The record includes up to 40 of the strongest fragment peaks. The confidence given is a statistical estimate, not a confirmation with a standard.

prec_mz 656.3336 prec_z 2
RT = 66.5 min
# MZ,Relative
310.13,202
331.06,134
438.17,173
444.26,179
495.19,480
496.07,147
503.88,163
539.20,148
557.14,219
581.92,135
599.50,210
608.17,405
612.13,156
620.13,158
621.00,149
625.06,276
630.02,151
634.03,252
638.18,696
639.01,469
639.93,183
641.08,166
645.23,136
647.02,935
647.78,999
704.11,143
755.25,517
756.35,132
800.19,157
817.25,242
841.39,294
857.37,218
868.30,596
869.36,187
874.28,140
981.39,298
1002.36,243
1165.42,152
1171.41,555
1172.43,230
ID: NSELLM[Oxidation]LGQYK (prob. 99%)
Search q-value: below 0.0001
Taxon: Escherichia coli
Precursor neutral mass: 1310.653 Da
Stretches of unproven order: N1-E3
Peak identities: y2 (310.13), b3 (331.06), y3 (438.17), y4 (495.19), y4 13C (496.07), b5-H2O (539.20), b5 (557.14), y5 (608.17), precursor-H2O++ (647.02), b6 (704.11), y6 (755.25), y6 13C (756.35), b7-NH3 (800.19), b7 (817.25), b8-NH3 (857.37), y7 (868.30), y7 13C (869.36), b8 (874.28), y8 (981.39), b9 (1002.36), b10 (1165.42)

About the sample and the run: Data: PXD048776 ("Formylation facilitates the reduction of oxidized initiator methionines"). Sample source (organism): Escherichia coli. Experimental condition: method: C18 nanoLC, Orbitrap Fusion Lumos, positive mode, DDA CID. Digestion protease: trypsin. MS2 fragmentation method: CID. MS2 resolution: low (0.5 m/z tolerance).